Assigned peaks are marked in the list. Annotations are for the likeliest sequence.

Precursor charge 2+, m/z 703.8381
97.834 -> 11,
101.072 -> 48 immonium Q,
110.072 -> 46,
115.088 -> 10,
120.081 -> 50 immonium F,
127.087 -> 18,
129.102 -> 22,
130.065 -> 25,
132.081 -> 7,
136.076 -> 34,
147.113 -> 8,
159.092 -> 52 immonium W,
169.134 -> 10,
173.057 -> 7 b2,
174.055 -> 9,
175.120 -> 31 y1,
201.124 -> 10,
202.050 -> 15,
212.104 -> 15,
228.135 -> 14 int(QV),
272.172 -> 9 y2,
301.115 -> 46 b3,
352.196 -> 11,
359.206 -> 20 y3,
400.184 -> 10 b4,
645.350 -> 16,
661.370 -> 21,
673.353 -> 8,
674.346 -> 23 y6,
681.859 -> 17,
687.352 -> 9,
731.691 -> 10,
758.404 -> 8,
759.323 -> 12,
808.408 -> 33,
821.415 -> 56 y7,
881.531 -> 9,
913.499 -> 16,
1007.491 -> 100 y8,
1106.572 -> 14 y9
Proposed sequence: GDQVWFSEVSPR (99%)
Elemental formula: C63H91N17O20
Calculated monoisotopic mass: 1405.6626 Da
Matched intensity: 54%
Bonds covered: 8 of 11
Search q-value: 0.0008
Taxon: Pseudomonas aeruginosa
Measured neutral mass: 1405.662 Da

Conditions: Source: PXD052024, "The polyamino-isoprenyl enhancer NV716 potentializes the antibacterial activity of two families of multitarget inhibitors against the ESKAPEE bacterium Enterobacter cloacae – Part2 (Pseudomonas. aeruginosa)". The specimen is from Pseudomonas aeruginosa BWHPSA046. Recorded for this sample: strain: PAO1; material: total cell lysate; extract: streptavidin enrichment of desthiobiotin-clicked proteins. Peptides were produced with trypsin as the protease. Data acquired on Q Exactive Plus. The peak lists were processed by MaxQuant, which moves fragments of known charge to their 1+ m/z.